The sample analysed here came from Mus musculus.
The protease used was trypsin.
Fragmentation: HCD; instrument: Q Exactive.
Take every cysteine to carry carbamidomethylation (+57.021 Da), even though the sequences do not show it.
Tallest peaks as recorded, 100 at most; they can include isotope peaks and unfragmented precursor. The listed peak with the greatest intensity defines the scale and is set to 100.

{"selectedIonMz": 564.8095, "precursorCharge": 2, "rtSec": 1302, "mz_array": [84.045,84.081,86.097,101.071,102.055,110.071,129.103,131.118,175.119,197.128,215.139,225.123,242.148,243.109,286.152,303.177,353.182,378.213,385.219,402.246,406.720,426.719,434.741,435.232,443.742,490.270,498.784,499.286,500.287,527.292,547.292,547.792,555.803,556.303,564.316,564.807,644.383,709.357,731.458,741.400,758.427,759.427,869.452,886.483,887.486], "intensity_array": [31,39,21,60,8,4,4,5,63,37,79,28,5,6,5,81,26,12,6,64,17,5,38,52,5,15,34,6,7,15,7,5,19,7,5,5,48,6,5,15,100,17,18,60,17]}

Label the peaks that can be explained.
175.119 [y1], 303.177 [y2], 402.246 [y3], 644.383 [y4], 758.427 [y5], 886.483 [y6], 443.742 [y6^2], 500.287 [y7^2], 286.152 [y2-NH3], 385.219 [y3-NH3], 741.400 [y5-NH3], 869.452 [y6-NH3], 435.232 [y6-NH3^2], 225.123 [b2-H2O], 353.182 [b3-H2O], 709.357 [b5-H2O], 102.055 [a1], 215.139 [a2], 555.803 [prec-H2O^2], 564.807 [prec^2], 242.148 [LQ internal], 243.109 [QN internal], 84.045 [E-H2O immonium], 86.097 [L/I immonium], 101.071 [Q immonium], 556.303 [prec-H2O^2 13C], 759.427 [y5 13C], 887.486 [y6 13C]

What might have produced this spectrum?
ELQNK[+114.0429]VQR (confidence 99%)

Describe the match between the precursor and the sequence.
The theoretical m/z is 564.8096, which gives an error of -0.2 ppm.